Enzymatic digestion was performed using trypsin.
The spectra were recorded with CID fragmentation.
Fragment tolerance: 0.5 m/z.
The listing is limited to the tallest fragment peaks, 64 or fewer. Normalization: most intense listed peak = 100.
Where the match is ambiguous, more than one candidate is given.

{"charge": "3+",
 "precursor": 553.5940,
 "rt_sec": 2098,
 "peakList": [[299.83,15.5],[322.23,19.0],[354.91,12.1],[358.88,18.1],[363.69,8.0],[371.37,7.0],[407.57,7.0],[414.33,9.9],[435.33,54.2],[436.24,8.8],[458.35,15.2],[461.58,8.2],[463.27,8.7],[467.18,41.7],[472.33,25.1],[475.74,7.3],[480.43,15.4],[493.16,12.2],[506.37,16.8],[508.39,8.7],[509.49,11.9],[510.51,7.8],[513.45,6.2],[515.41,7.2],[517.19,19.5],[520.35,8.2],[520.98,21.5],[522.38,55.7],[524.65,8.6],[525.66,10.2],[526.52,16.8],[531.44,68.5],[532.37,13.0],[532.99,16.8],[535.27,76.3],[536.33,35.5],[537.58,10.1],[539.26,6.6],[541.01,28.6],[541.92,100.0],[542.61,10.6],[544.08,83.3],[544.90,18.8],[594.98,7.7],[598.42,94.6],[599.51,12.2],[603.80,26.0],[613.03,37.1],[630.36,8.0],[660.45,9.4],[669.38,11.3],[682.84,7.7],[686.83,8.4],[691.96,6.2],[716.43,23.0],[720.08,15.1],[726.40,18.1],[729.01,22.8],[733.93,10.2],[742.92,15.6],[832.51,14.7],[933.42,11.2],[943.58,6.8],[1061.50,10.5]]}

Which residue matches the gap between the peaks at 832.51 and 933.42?
Observed difference: 100.91. Matching residue: threonine (T). Residue mass: 101.05.

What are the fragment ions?
322.23 y2 +M[Oxidation]R, 435.33 y3 +L, 598.42 y4 +Y, 299.83 y4^2, 726.40 y5 +Q, 363.69 y5^2, 414.33 y6^2 +T, 729.01 y12^2, 630.36 b6, 832.51 b8 +SD, 933.42 b9 +T, 467.18 b9^2, 1061.50 b10 +Q, 531.44 b10^2, 613.03 b11^2 +Y, 669.38 b12^2 +L, 742.92 b13^2 +M[Oxidation], 458.35 b9-H2O^2, 522.38 b10-H2O^2, 660.45 b12-H2O^2, 733.93 b13-H2O^2, 436.24 y3 isotope, 599.51 y4 isotope

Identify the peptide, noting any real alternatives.
SDLKADSDTQYLM[Oxidation]R [99%]

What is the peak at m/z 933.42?
m/z 933.42 is b9: the first 9 residues (SDLKADSDT), charge 1+.

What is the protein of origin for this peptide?
Cadherin domain-containing protein (A0A8W8I323), residues 2172 to 2185.

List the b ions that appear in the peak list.
b6, b8, b9, b10, b11, b12 and b13.

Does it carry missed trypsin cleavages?
1 altogether: after K4.